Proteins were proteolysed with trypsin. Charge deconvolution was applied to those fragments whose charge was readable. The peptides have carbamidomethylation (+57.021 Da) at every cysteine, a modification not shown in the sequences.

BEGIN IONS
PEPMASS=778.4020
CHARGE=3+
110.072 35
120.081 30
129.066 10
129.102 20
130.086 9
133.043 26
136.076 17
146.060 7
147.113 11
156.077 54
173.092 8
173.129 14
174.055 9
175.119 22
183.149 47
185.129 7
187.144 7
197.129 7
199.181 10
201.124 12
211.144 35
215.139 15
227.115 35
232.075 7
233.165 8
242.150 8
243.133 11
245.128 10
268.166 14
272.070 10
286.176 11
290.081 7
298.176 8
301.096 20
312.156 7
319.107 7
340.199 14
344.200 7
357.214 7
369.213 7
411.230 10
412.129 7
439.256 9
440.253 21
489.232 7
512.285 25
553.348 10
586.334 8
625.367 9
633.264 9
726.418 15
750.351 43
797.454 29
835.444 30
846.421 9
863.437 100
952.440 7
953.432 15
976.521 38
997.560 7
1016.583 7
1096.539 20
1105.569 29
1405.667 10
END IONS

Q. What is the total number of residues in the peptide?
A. 22 residues long.

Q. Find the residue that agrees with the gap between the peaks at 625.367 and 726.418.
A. The gap amounts to 101.051; the matching residue is threonine (T) at residue mass 101.048.

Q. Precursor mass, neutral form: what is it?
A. It comes to 2332.184 Da, via (m/z − 1.00728) × 3.

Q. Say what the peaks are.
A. 110.072 (immonium H), 133.043 (immonium C(cam)), 156.077 (y1), 173.092 (int(AT)), 173.129 (int(SI-CO)), 185.129 (int(IA)), 187.144 (int(TI-CO)), 197.129 (int(TI-H2O)), 201.124 (int(SI)), 215.139 (int(TI)), 227.115 (y2), 232.075 (int(CA)), 243.133 (int(IE)), 268.166 (int(IAT-H2O)), 272.070 (int(EC-H2O)), 286.176 (int(IAT)), 290.081 (int(EC)), 301.096 (int(CAS-H2O)), 319.107 (int(CAS)), 340.199 (y3), 357.214 (int(TALA)), 411.230 (y4), 512.285 (y5), 625.367 (y6), 726.418 (y7), 750.351 (b7), 797.454 (y8), 835.444 (a8), 846.421 (b8-NH3), 863.437 (b8), 976.521 (b9), 997.560 (y10), 1105.569 (b10), 1405.667 (b13-H2O)

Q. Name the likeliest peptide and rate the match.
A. VLNHDGNIIECASIATITALAH
Posterior probability: 0.99